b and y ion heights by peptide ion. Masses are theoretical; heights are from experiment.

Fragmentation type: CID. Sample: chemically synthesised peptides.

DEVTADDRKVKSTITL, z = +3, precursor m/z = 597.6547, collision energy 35
724.41 | 100% (y13++)
773.94 | 85% (y14++)
830.43 | 34% (b15++)
779.91 | 33% (b14++)
245.08 | 20% (b2)
673.89 | 20% (y12++)
580.85 | 18% (y10++)
516.23 | 13% (b5)
523.34 | 9% (y9++)
638.37 | 6% (y11++)
344.15 | 5% (b3)
233.15 | 5% (y2)
565.28 | 4% (b10++)
445.19 | 3% (b4)
445.29 | 3% (y8++)
746.28 | 3% (b7)
629.33 | 2% (b11++)
761.48 | 2% (y7)
631.26 | 2% (b6)
723.37 | 1% (b13++)
838.46 | 1% (y15++)
662.41 | 1% (y6)
534.31 | 1% (y5)
672.84 | 1% (b12++)
1045.67 | 1% (y9)
1030.48 | 1% (b9)
447.28 | 1% (y4)
902.39 | 1% (b8)
346.23 | 1% (y3)
889.57 | 1% (y8)
1129.55 | 1% (b10)
381.24 | 1% (y7++)
331.71 | 1% (y6++)

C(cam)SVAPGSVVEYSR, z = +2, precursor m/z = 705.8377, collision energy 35
993.50 | 100% (y9)
1064.54 | 27% (y10)
418.18 | 25% (b4)
347.14 | 23% (b3)
1163.61 | 6% (y11)
653.33 | 5% (y5)
554.26 | 5% (y4)
497.25 | 4% (y9++)
532.77 | 4% (y10++)
896.45 | 3% (y8)
425.21 | 3% (y3)
839.43 | 3% (y7)
752.39 | 3% (y6)
758.35 | 3% (b8)
857.42 | 2% (b9)
248.07 | 2% (b2)
986.46 | 2% (b10)
572.25 | 1% (b6)
1149.52 | 1% (b11)
659.28 | 1% (b7)
262.15 | 1% (y2)
515.23 | 1% (b5)
1236.56 | 1% (b12)
582.31 | 1% (y11++)
1250.64 | 1% (y12)
420.22 | 1% (y7++)
625.82 | 1% (y12++)

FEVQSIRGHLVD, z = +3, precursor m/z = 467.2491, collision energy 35
562.31 | 100% (y10++)
448.75 | 41% (y8++)
584.32 | 31% (b10++)
626.84 | 24% (y11++)
277.12 | 19% (b2)
527.78 | 14% (b9++)
633.85 | 12% (b11++)
512.78 | 11% (y9++)
233.11 | 5% (y2)
376.19 | 5% (b3)
504.25 | 4% (b4)
704.36 | 3% (b6)
134.04 | 3% (y1)
405.24 | 2% (y7++)
591.28 | 2% (b5)
242.13 | 2% (y4++)
483.26 | 1% (y4)
346.20 | 1% (y3)
540.28 | 1% (y5)
896.49 | 1% (y8)
696.38 | 1% (y6)
809.46 | 1% (y7)
917.48 | 1% (b8)
1054.54 | 1% (b9)
860.46 | 1% (b7)
1024.55 | 1% (y9)

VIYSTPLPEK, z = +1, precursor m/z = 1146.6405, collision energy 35
583.34 | 100% (y5)
373.21 | 43% (y3)
934.49 | 31% (y8)
771.42 | 17% (y7)
684.39 | 12% (y6)
774.44 | 5% (b7)
463.26 | 5% (b4)
1000.53 | 3% (b9)
564.30 | 3% (b5)
661.36 | 3% (b6)
376.22 | 2% (b3)
1047.57 | 2% (y9)
486.29 | 2% (y4)
871.49 | 1% (b8)

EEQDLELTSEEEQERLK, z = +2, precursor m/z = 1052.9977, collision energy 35
802.41 | 100% (y13++)
802.44 | 100% (y6)
1248.61 | 91% (y10)
1361.69 | 79% (y11)
1147.56 | 69% (y9)
1490.73 | 55% (y12)
988.48 | 52% (y16++)
931.48 | 37% (y7)
923.96 | 23% (y15++)
673.40 | 22% (y5)
1603.82 | 15% (y13)
859.93 | 15% (y14++)
1060.53 | 14% (y8)
979.94 | 11% (b16++)
744.30 | 11% (b6)
416.30 | 11% (y3)
857.39 | 9% (b7)
545.34 | 8% (y4)
958.44 | 8% (b8)
1718.84 | 7% (y14)
745.87 | 7% (y12++)
681.35 | 6% (y11++)
615.26 | 6% (b5)
1958.88 | 5% (b16)
1689.70 | 5% (b14)
923.40 | 5% (b15++)
1845.80 | 4% (b15)
1303.55 | 4% (b11)
624.81 | 4% (y10++)
1045.47 | 4% (b9)
502.18 | 3% (b4)
1432.60 | 2% (b12)
1174.51 | 2% (b10)
1846.90 | 2% (y15)
387.15 | 1% (b3)
1560.65 | 1% (b13)
574.28 | 1% (y9++)

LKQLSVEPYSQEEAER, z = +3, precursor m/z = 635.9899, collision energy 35
554.75 | 100% (y9++)
619.27 | 62% (y10++)
798.47 | 55% (b7)
669.43 | 47% (b6)
848.37 | 30% (y7)
504.24 | 25% (y4)
761.34 | 18% (y6)
483.33 | 16% (b4)
712.32 | 16% (y12++)
375.20 | 15% (y3)
1108.49 | 15% (y9)
424.69 | 13% (y7++)
701.86 | 13% (b12++)
1058.59 | 9% (b9)
573.31 | 8% (b10++)
832.89 | 7% (y14++)
529.80 | 7% (b9++)
570.36 | 7% (b5)
766.39 | 7% (b13++)
866.43 | 6% (b15++)
381.17 | 6% (y6++)
399.74 | 5% (b7++)
304.16 | 5% (y2)
242.17 | 4% (b4++)
242.19 | 4% (b2)
1011.44 | 4% (y8)
506.22 | 4% (y8++)
801.90 | 3% (b14++)
448.27 | 3% (b8++)
1145.62 | 3% (b10)
668.80 | 3% (y11++)
370.24 | 2% (b3)
896.94 | 2% (y15++)
768.86 | 2% (y13++)
1273.68 | 2% (b11)
317.15 | 1% (y5++)
1423.63 | 1% (y12)
895.52 | 1% (b8)
1237.53 | 1% (y10)
335.22 | 1% (b6++)
633.28 | 1% (y5)
1336.60 | 1% (y11)

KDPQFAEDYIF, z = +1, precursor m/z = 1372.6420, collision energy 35
1207.56 | 100% (b10)
1094.48 | 37% (b9)
1129.52 | 36% (y9)
931.42 | 34% (b8)
816.39 | 12% (b7)
687.35 | 5% (b6)
616.31 | 4% (b5)
469.24 | 2% (b4)
1244.55 | 1% (y10)
904.41 | 1% (y7)
686.30 | 1% (y5)
1032.47 | 1% (y8)
757.34 | 1% (y6)
442.23 | 1% (y3)
557.26 | 1% (y4)

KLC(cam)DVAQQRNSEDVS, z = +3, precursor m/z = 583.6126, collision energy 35
822.39 | 100% (b14++)
772.86 | 73% (b13++)
531.74 | 8% (y9++)
715.35 | 8% (b12++)
550.29 | 4% (b9++)
517.24 | 3% (b4)
650.82 | 2% (b11++)
607.31 | 2% (b10++)
567.26 | 1% (y10++)
687.35 | 1% (b6)
449.19 | 1% (y4)
402.22 | 1% (b3)
934.42 | 1% (y8)
408.21 | 1% (b7++)
472.24 | 1% (b8++)
536.22 | 1% (y5)
815.41 | 1% (b7)
616.31 | 1% (b5)
320.15 | 1% (y3)
467.71 | 1% (y8++)
806.36 | 1% (y7)
205.12 | 1% (y2)
754.33 | 1% (y13++)
943.47 | 1% (b8)
344.18 | 1% (b6++)
674.31 | 1% (y12++)
1062.48 | 1% (y9)
259.13 | 1% (b4++)
242.19 | 1% (b2)